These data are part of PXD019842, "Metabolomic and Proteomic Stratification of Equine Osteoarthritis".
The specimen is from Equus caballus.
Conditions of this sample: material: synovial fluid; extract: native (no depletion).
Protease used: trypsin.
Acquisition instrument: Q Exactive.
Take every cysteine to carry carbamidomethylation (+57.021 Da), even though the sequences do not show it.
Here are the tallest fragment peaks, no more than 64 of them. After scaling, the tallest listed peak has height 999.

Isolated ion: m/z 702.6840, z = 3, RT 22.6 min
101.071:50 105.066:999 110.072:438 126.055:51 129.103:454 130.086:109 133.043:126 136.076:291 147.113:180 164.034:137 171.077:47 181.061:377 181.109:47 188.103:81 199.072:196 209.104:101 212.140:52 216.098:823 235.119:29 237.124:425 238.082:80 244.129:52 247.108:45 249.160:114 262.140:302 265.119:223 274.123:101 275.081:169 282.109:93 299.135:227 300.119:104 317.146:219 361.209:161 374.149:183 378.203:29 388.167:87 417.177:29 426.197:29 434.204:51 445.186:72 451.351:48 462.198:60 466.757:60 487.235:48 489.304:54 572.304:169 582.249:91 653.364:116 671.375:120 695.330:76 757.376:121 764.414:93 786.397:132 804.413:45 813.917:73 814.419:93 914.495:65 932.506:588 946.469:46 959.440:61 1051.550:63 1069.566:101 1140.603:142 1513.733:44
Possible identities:
- SQTYICNVAHPASSTKVDK [confident, 99%]
Modifications: only the fixed ones
Elemental formula: C89H144N26O31S
Monoisotopic mass: 2105.0212 Da
Precursor error: +4.3 ppm
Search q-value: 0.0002
Observed mass: 2105.030 Da
Residues the ladder does not order: S1-Q2, C6-V8, P11-A12, S13-T15
Fragment assignments:
101.071 50 immonium Q
105.066 999 ?
110.072 438 immonium H
126.055 51 ?
129.103 454 y1-H2O
130.086 109 y1-NH3
133.043 126 immonium C(cam)
136.076 291 immonium Y
147.113 180 y1
164.034 137 ?
171.077 47 ?
181.061 377 ?
181.109 47 y3++
188.103 81 a2
199.072 196 b2-NH3
209.104 101 internal-AH
212.140 52 ?
216.098 823 b2
235.119 29 internal-HP
237.124 425 internal-TY-CO
238.082 80 ?
244.129 52 y2-H2O
247.108 45 internal-TY-H2O
249.160 114 ?
262.140 302 y2
265.119 223 internal-TY
274.123 101 internal-IC
275.081 169 internal-CN
282.109 93 ?
299.135 227 b3-H2O
300.119 104 b3-NH3
317.146 219 b3
361.209 161 y3
374.149 183 internal-CNV
378.203 29 internal-TYI
388.167 87 internal-ICN
417.177 29 ?
426.197 29 ?
434.204 51 ?
445.186 72 internal-CNVA
451.351 48 ?
462.198 60 b4-H2O
466.757 60 y9++
487.235 48 internal-ICNV
489.304 54 y4
572.304 169 internal-PASSTK
582.249 91 ?
653.364 116 ?
671.375 120 ?
695.330 76 ?
757.376 121 y14++
764.414 93 y7
786.397 132 ?
804.413 45 ?
813.917 73 y15++
814.419 93 y15++ isotope
914.495 65 y9-H2O
932.506 588 y9
946.469 46 ?
959.440 61 ?
1051.550 63 y10-H2O
1069.566 101 y10
1140.603 142 y11
1513.733 44 y14